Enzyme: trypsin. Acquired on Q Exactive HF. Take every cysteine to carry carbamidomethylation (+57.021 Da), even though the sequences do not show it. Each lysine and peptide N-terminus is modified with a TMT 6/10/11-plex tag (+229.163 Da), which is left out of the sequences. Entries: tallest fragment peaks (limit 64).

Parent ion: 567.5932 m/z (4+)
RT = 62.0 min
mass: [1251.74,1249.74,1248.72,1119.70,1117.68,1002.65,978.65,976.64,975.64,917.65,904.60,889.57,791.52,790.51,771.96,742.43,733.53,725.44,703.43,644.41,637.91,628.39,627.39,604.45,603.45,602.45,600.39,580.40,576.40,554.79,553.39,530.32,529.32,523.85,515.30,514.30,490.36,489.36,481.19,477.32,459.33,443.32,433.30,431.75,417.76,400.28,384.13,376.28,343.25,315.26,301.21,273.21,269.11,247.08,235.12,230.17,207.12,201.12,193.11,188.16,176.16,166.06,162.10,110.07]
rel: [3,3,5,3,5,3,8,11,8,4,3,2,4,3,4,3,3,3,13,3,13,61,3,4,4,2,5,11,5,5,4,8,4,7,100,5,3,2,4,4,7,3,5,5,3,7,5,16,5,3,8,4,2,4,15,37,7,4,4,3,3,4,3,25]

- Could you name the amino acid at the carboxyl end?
  K = lysine.

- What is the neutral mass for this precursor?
  2266.344 Da, obtained as 4 × (m/z − 1.00728).

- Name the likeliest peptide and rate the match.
  AVDIPHMDIEALKK
Est. probability: 99%
Other candidates: n/a

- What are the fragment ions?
  m/z 376.28: y1
m/z 733.53: y2
m/z 917.65: y4
m/z 459.33: y4++
m/z 523.85: y5++
m/z 580.40: y6++
m/z 637.91: y7++
m/z 703.43: y8++
m/z 771.96: y9++
m/z 301.21: b1
m/z 400.28: b2
m/z 515.30: b3
m/z 628.39: b4
m/z 725.44: b5
m/z 431.75: b6++
m/z 554.79: b8++
m/z 273.21: a1
m/z 600.39: a4
m/z 207.12: internal PH-CO
m/z 235.12: internal PH
m/z 247.08: internal MD
m/z 269.11: internal HM
m/z 384.13: internal HMD
m/z 481.19: internal PHMD
m/z 110.07: Imm-H
m/z 230.17: whole tag

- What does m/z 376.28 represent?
  The ion at m/z 376.28 is y1, corresponding to the last residue (K), charge 1+.

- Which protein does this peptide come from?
  Large ribosomal subunit protein uL1 (Rpl10a, P53026), residues 79 to 92.